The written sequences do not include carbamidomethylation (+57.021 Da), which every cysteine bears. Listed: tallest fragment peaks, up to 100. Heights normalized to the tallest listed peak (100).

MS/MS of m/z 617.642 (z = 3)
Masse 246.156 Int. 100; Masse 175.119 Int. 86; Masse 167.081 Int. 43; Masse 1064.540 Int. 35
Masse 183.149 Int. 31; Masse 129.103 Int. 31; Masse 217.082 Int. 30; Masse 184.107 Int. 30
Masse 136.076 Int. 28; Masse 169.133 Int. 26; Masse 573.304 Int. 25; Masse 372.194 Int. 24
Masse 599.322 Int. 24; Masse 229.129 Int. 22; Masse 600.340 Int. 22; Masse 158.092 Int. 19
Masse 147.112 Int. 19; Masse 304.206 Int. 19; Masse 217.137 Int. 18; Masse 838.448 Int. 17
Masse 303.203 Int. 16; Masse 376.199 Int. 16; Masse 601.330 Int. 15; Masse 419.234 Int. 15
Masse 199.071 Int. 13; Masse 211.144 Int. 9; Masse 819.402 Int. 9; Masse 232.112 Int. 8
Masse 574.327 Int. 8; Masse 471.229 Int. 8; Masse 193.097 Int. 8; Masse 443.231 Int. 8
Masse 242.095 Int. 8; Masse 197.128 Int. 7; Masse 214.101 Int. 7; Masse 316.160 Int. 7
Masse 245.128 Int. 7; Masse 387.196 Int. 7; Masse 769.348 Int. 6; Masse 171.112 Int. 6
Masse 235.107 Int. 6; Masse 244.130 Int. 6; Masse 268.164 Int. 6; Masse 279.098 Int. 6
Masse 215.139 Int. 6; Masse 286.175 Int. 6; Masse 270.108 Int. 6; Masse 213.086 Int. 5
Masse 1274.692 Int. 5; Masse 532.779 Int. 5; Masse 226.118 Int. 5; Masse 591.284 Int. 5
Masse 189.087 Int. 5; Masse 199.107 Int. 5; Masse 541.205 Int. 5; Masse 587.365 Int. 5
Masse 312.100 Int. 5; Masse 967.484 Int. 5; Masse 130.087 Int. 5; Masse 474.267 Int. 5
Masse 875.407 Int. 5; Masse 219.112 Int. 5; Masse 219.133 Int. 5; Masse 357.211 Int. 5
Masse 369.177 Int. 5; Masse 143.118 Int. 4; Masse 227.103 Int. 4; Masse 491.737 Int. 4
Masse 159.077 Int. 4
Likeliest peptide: QMSETPLPENHLLDAR
Conf.: 90%
Theoretical neutral mass: 1849.8992 Da; Cleavages seen: 7 of 15; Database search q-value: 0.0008; Observed mass: 1849.904 Da
Fragment matches:
ion	m/z
y1	175.119
y2	246.156
y4	474.267
y7	838.448
y8	967.484
y9	1064.540
y9++	532.779
y11	1274.692
y1-NH3	158.092
y2-NH3	229.129
b2-H2O	242.095
b7-H2O	769.348
a2	232.112
internal PENHL	591.284

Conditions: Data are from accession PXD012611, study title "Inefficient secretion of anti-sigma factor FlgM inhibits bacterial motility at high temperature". Biological source: Escherichia coli. The study compares the proteome and transcriptome of Escherichia coli grown at 37°C and at febrile 42°C to explain why motility drops at high temperature. Proteomes were measured by data-independent acquisition, with a project-specific spectral library built from a pooled peptide sample split into high-pH fractions. Recorded for this sample: run type: fraction series; material: cells; pool: peptides of all growth temperatures (37°C and 42°C); extract: high pH reversed-phase peptide fraction. The peptides come from proteins digested with trypsin. Instrument = Q Exactive.